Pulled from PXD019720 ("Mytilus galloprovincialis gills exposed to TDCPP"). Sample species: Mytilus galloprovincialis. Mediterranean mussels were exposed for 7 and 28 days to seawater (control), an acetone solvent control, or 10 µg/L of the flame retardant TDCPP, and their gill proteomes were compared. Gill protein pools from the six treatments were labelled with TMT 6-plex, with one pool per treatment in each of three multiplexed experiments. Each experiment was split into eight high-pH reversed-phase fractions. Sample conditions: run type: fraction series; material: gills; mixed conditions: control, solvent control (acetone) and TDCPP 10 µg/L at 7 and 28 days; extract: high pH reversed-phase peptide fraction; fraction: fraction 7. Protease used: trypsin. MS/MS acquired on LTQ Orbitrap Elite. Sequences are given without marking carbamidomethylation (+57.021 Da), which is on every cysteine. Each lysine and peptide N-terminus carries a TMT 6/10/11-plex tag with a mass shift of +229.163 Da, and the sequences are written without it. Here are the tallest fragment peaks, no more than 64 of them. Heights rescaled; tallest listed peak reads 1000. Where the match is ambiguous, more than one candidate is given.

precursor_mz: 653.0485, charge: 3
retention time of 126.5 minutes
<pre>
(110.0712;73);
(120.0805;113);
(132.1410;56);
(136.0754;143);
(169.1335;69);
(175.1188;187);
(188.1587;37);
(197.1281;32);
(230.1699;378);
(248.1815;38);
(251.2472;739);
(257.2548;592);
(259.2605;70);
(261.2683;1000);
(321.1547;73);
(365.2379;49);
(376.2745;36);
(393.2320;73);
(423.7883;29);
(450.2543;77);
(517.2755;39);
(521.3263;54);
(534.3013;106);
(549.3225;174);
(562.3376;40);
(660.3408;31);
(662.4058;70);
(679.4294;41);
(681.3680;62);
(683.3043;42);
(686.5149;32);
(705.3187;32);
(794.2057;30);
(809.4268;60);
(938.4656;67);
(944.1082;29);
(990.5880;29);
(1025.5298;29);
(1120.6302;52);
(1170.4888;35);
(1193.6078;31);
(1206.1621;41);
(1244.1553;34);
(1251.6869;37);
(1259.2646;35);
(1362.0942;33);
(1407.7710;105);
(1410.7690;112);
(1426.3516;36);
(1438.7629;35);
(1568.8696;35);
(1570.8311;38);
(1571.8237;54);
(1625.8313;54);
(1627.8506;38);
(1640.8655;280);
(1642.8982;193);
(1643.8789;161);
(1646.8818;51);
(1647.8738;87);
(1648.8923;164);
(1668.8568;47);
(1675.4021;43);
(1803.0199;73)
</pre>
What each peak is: 175.1188 y1 | 534.3013 y4 | 681.3680 y5 | 809.4268 y6 | 938.4656 y7 | 393.2320 b1 | 450.2543 b2 | 549.3225 b3 | 662.4058 b4 | 321.1547 y2-NH3 | 517.2755 y4-NH3 | 365.2379 a1 | 521.3263 a3 | 120.0805 imm. F | 136.0754 imm. Y | 230.1699 tag ion
Likeliest peptide: YGVIKEQFPVYR (99%)
Molecular formula: C88[13C]8H147N19[15N]2O22
Monoisotopic mass: 1956.1239 Da
Backbone bonds with an ion: 9 of 11
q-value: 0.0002
Source protein: Endoplasmic reticulum resident protein 29 (MGAL_10B002933, A0A8B6FHR2)
Residues: 99-110
Species: Mytilus galloprovincialis